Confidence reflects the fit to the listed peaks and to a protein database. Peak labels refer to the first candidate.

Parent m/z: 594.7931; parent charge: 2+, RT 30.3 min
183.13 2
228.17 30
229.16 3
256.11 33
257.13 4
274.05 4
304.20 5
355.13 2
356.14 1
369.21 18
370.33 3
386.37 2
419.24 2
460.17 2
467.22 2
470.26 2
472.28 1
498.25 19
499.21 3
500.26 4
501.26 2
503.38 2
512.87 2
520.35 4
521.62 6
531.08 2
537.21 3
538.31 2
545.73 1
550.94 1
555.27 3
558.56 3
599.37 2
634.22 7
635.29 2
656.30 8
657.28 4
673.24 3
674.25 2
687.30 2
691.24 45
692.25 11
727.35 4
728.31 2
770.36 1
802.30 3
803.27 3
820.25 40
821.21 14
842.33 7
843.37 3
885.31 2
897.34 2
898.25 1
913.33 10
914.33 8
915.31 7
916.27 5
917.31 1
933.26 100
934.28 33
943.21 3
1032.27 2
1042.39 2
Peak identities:
ion	m/z
a2	228.17
b2	256.11
y2	304.20
b3	369.21
b3 M+1	370.33
y3	419.24
b4	498.25
b4 M+1	499.21
b5-18	537.21
b5	555.27
y5	634.22
y5 M+1	635.29
y6-18	673.24
y6	691.24
y6 M+1	692.25
b7	770.36
y7-18	802.30
y7	820.25
y7 M+1	821.21
b8	885.31
y8	933.26
y8 M+1	934.28
Top candidate: [+57.0215]-VVLEGNTDER
ID confidence: 0.65
Competing matches: something else - 0.35

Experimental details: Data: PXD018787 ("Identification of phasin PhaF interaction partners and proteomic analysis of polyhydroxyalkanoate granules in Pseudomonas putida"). In terms of species, the sample is from Pseudomonas putida KT2440. Sample conditions: strain: KT2440; material: PHA granules; medium: M63 nitrogen-limited minimal medium with 15 mM sodium octanoate; time: 24 hours; extract: glycerol gradient granule isolation. Protease used: trypsin. Peptides were fragmented with CID and the spectra were recorded on LTQ Orbitrap Velos. The fragment scans are low resolution (about ±0.5 m/z).